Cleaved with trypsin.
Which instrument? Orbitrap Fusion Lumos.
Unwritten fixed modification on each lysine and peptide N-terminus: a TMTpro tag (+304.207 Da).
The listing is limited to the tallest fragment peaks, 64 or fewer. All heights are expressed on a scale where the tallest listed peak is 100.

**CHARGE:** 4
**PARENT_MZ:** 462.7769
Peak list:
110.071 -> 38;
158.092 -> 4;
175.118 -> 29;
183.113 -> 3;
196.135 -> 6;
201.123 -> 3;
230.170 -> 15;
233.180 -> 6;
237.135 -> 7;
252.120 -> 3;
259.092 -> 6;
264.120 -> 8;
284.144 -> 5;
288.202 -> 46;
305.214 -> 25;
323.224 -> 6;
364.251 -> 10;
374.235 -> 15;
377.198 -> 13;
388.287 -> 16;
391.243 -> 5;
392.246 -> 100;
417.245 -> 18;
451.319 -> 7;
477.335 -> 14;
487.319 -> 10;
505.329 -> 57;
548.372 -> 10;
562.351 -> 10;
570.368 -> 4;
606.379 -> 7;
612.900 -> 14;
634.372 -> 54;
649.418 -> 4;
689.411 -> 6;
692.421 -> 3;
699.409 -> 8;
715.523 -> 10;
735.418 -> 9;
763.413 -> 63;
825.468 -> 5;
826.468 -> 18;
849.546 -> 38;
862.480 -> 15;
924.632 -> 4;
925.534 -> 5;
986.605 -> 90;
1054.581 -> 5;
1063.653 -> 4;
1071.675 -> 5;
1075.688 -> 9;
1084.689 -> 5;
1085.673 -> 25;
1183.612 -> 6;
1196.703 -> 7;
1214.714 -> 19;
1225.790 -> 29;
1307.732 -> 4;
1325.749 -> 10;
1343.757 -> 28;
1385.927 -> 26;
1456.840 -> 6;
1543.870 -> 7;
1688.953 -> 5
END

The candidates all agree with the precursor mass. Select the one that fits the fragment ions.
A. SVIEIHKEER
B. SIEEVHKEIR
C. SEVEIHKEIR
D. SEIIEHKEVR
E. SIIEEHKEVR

B

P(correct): 99%
Matched peaks: 175.118 = y1, 288.202 = y2, 417.245 = y3, 849.546 = y4, 986.605 = y5, 1085.673 = y6, 1214.714 = y7, 1343.757 = y8, 1456.840 = y9, 392.246 = b1, 505.329 = b2, 634.372 = b3, 763.413 = b4, 862.480 = b5, 158.092 = y1-NH3, 1196.703 = y7-H2O, 1325.749 = y8-H2O, 487.319 = b2-H2O, 1543.870 = b8-NH3, 364.251 = a1, 477.335 = a2, 606.379 = a3, 735.418 = a4, 237.135 = VH internal, 259.092 = EE internal, 562.351 = KE internal, 570.368 = HK internal, 699.409 = HKE internal, 110.071 = Imm-H, 305.214 = intact tag